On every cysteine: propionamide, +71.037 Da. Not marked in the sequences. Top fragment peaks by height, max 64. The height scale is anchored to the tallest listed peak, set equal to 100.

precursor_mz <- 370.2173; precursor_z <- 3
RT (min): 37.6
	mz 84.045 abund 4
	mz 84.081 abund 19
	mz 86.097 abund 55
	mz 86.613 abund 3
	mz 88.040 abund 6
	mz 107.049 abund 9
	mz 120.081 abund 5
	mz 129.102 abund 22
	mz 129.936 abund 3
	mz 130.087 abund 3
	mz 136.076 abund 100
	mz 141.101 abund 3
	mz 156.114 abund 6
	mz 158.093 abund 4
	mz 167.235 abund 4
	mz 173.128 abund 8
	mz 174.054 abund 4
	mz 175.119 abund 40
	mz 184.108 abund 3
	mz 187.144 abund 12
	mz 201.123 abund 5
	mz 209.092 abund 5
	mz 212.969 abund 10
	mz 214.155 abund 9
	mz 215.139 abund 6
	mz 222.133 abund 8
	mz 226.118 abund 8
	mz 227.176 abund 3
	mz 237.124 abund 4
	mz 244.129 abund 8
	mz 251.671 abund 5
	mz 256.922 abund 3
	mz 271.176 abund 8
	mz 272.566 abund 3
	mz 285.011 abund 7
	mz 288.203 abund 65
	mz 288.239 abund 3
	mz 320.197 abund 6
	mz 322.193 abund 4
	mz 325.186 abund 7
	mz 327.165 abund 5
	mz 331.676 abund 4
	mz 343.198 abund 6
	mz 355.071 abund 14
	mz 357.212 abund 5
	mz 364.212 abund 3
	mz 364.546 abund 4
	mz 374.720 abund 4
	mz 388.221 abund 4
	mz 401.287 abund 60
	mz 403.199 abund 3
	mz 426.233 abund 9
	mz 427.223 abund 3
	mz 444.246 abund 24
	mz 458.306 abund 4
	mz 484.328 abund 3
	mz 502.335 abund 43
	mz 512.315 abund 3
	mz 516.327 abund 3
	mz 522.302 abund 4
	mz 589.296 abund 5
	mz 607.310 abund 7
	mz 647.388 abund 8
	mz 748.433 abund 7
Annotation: 84.081: immonium K-NH3, 86.097: immonium L/I, 88.040: a1, 136.076: immonium Y, 158.093: y1-NH3, 173.128: int(VT-CO), 175.119: y1, 187.144: int(TL-CO), 201.123: int(VT), 215.139: int(TL), 226.118: b2-H2O, 227.176: int(LL), 244.129: b2, 251.671: y4(2+), 271.176: y2-NH3, 288.203: y2, 325.186: b3-H2O, 343.198: b3, 364.212: parent-H2O(3+), 364.546: parent-H2O(3+)+i, 374.720: y6-H2O(2+), 401.287: y3, 426.233: b4-H2O, 427.223: b4-NH3, 444.246: b4, 484.328: y4-H2O, 502.335: y4, 589.296: b5-H2O, 607.310: b5, 647.388: y5-H2O, 748.433: y6-H2O
First choice: DKVTYTLLR (confidence 99%)
PTMs: none; Molecular formula: C50H85N13O15; Mass error: +1.1 ppm; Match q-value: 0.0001; Protein match: Electrogenic sodium bicarbonate cotransporter 1 (SLC4A4, Q9GL77); Position in protein: 202-210; Protein's organism: Bos taurus; Order not fixed by the main ion series: D1-K2

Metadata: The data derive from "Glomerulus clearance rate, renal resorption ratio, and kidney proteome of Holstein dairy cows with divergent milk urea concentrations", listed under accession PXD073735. The sample originates from Bos taurus. Sample details: strain: German Holstein; material: kidney cortex and medulla; medium: total mixed ration, 15% crude protein. The protease used was trypsin. Instrument of acquisition: Q Exactive HF.